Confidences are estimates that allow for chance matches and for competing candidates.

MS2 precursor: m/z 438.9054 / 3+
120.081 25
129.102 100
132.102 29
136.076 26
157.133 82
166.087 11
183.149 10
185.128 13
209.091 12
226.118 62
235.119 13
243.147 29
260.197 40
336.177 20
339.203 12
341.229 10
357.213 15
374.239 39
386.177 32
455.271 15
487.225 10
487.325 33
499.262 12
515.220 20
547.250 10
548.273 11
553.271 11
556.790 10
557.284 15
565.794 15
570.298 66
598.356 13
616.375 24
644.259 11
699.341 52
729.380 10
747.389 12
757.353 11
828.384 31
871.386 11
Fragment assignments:
y1 +L 132.10
y2 +K 260.20
y3 +N 374.24
y4 +L 487.33
y9++ 565.79
b2 +AI 185.13
b3 +R 341.23
b4 +N 455.27
b5 +D 570.30
b6 +E 699.34
b7 +E 828.38
y3-NH3 357.21
y5-H2O 598.36
y9-H2O++ 556.79
y9-NH3++ 557.28
b5-NH3 553.27
a2 157.13
int NK 243.15
int RND 386.18
int IRND 499.26
int RNDE 515.22
First choice: AIRNDEELNKL (confidence 99%)
Monoisotopic mass: 1313.6939 Da; Precursor error: +0.3 ppm; Share of listed intensity explained: 59%; Bonds covered: 9 of 10; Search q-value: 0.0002; Observed mass: 1313.694 Da; Order not fixed by the main ion series: A1-I2

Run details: The sample under study is from Homo sapiens. Conditions of this sample: strain: HEK 293T; extract: chymotrypsin digest. The proteins underwent chymotrypsin digestion. Spectra from Q Exactive, fragmentation method HCD.